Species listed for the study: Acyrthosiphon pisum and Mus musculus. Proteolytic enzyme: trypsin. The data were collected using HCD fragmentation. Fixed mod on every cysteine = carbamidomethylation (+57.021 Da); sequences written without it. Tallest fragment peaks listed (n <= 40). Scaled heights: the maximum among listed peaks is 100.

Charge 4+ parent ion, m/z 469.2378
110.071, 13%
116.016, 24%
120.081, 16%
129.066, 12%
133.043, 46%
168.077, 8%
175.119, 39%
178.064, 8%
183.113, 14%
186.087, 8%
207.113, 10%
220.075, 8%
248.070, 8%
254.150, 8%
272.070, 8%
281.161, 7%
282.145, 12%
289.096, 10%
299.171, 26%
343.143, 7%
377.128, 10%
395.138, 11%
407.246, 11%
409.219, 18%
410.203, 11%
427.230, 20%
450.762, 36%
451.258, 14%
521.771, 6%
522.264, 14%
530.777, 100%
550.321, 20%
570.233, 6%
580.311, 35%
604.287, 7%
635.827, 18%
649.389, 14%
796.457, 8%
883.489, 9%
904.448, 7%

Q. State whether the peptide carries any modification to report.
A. Nope.

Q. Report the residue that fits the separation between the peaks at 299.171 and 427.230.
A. Gap 128.059: glutamine (Q), residue mass 128.059.

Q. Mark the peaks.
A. y1 +R 175.119 | y6^2+ 407.246 | y7^2+ +S 450.762 | y8^2+ +C 530.777 | y9^2+ +V 580.311 | b2 +QG 186.087 | b3 +L 299.171 | b4 +Q 427.230 | y4-NH3 550.321 | y5-NH3 649.389 | y6-NH3 796.457 | y7-NH3 883.489 | y8-H2O^2+ 521.771 | y8-NH3^2+ 522.264 | y10-NH3^2+ 635.827 | b2-H2O 168.077 | b3-H2O 281.161 | b3-NH3 282.145 | b4-H2O 409.219 | b4-NH3 410.203 | b5-NH3 570.233 | int(CS-CO) 220.075 | int(CS) 248.070 | int(QC) 289.096 | int(CSF-H2O) 377.128 | int(CSF) 395.138 | immonium H 110.071 | immonium F 120.081 | immonium C(cam) 133.043

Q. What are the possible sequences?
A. QGLQCQVCSFVVHRR (confident)